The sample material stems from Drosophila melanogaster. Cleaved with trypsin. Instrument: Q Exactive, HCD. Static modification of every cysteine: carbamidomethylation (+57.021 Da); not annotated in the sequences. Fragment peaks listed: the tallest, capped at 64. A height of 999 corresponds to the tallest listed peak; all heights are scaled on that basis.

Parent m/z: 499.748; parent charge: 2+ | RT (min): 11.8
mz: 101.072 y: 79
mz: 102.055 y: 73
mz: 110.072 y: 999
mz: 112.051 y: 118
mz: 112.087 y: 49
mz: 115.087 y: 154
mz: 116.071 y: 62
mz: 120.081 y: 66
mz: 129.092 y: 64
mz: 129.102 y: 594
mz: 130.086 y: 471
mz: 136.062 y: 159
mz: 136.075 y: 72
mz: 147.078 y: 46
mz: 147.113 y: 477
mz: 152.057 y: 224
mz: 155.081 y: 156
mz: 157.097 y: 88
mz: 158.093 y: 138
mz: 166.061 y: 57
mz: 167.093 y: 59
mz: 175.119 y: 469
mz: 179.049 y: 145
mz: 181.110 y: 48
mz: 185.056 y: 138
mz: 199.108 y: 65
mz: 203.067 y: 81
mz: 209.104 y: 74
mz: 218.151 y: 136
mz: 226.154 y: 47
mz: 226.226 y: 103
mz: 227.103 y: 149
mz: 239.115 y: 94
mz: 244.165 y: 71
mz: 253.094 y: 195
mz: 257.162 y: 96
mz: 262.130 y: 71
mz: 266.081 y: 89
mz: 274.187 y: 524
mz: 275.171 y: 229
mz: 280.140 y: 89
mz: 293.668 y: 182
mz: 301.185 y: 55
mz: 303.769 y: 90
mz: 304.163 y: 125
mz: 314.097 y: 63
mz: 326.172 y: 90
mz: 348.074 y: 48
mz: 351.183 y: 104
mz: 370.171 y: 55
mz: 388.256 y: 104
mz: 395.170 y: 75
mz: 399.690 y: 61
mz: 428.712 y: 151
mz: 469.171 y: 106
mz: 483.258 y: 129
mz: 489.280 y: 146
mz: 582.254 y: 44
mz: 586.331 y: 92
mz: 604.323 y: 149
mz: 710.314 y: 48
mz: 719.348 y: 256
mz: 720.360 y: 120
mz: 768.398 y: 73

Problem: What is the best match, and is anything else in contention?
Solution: AAHDSELGAK (secure)

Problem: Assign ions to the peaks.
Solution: 102.06 imm(E); 110.07 imm(H); 115.09 a2; 129.10 y1-H2O; 130.09 y1-NH3; 147.11 y1; 218.15 y2; 257.16 y3-H2O; 262.13 b3-H2O; 275.17 y3; 280.14 b3; 293.67 y6-H2O^2; 351.18 y7-H2O^2; 388.26 y4; 395.17 b4; 428.71 y8^2; 469.17 int HDSE; 586.33 y6-H2O; 604.32 y6; 719.35 y7

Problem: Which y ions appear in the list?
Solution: y1, y2, y3, y4, y6, y7 and y8.